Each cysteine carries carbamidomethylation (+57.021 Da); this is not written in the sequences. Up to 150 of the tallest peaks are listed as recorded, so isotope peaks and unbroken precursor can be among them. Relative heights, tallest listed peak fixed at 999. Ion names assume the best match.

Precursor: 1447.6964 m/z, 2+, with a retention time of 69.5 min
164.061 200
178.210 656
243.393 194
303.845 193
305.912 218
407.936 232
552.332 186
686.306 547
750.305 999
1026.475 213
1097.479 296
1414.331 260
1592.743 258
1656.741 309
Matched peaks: {"750.305": "y6", "1097.479": "y9", "1656.741": "y14", "1026.475": "b10", "686.306": "y6-CH4SO"}
Proposed peptide: QAADQNADLVVLPEYAVFTVPTM[+15.9949]DDR, 60%

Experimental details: Taxon: Mycolicibacterium smegmatis. The sample: material: cells; genotype: CarD-FLAG; treatment: anhydrotetracycline induction; dose: 1 ng/mL anhydrotetracycline; time: stationary phase (24 h); medium: Middlebrook 7H9 with 0.2% glycerol and 0.05% Tween 80; extract: anti-FLAG immunoprecipitation eluate. Proteins were proteolysed with trypsin. The instrument in this experiment was Orbitrap Fusion Lumos; ions were fragmented by HCD.